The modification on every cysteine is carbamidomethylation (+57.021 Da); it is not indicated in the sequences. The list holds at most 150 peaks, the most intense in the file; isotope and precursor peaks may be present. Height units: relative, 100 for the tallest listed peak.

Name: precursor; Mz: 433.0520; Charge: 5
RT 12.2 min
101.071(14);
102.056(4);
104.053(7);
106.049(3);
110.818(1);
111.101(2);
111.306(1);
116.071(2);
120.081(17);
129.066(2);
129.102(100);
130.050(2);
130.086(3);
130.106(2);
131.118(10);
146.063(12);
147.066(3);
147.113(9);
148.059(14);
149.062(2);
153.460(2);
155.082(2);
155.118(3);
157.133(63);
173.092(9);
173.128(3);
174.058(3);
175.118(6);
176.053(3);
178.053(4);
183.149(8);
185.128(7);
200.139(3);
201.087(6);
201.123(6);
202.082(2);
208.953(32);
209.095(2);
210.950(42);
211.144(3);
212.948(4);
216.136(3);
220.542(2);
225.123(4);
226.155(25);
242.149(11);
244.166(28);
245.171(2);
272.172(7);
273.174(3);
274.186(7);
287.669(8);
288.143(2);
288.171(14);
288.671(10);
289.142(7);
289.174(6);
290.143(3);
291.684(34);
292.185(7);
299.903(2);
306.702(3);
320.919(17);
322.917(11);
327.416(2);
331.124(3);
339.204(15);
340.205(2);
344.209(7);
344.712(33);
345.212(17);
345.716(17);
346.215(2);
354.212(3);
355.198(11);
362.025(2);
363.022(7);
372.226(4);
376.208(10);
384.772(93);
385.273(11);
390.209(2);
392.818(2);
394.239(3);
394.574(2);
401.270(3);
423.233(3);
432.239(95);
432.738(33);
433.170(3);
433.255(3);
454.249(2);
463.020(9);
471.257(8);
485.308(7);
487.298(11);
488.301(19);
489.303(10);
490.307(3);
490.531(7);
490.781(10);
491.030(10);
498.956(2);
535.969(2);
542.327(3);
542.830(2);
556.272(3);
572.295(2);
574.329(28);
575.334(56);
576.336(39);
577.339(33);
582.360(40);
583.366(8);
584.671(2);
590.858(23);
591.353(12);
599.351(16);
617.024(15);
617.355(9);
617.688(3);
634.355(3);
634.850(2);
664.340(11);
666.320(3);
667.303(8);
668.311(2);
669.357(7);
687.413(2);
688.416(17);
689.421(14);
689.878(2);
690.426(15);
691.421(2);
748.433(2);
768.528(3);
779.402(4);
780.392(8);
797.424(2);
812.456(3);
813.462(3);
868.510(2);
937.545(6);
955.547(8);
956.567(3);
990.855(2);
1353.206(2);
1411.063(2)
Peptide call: AIQPKESNIPKSSAKPIQPK
Conf.: confident
Competing matches: nothing close
Modifications: none; Chemical formula: C96H165N27O29; Calculated monoisotopic mass: 2160.2267 Da; Explained intensity: 32%; Backbone bonds with an ion: 13 of 19; Protein: Thioredoxin domain-containing protein 2 (TXNDC2, Q86VQ3); Protein's organism: Homo sapiens
Matched peaks: 147.113 -> y1; 244.166 -> y2; 372.226 -> y3; 485.308 -> y4; 582.360 -> y5; 291.684 -> y5^2; 955.547 -> y9; 542.327 -> y10^2; 590.858 -> y11^2; 394.239 -> y11^3; 498.956 -> y14^3; 812.456 -> y15^2; 584.671 -> y16^3; 617.024 -> y17^3; 185.128 -> b2; 129.102 -> y1-H2O; 130.086 -> y1-NH3; 226.155 -> y2-H2O; 354.212 -> y3-H2O; 355.198 -> y3-NH3; 937.545 -> y9-H2O; 157.133 -> a2; 331.124 -> internal-ESN; 339.204 -> internal-IQP; 471.257 -> internal-PKSSA; 556.272 -> internal-PKESN; 599.351 -> internal-PKSSAK; 669.357 -> internal-PKESNI; 101.071 -> Imm-Q; 102.056 -> Imm-E; 130.106 -> y1-H2O+i; 245.171 -> y2+i; 292.185 -> y5^2+i; 340.205 -> internal-IQP+i; 394.574 -> y11^3+i; 542.830 -> y10^2+i; 583.366 -> y5+i; 617.355 -> y17^3+i; 617.688 -> y17^3+2i

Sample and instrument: Source organism: Homo sapiens. Experimental condition: material: ejaculated spermatozoa. Protease: trypsin. Precursors were fragmented using HCD.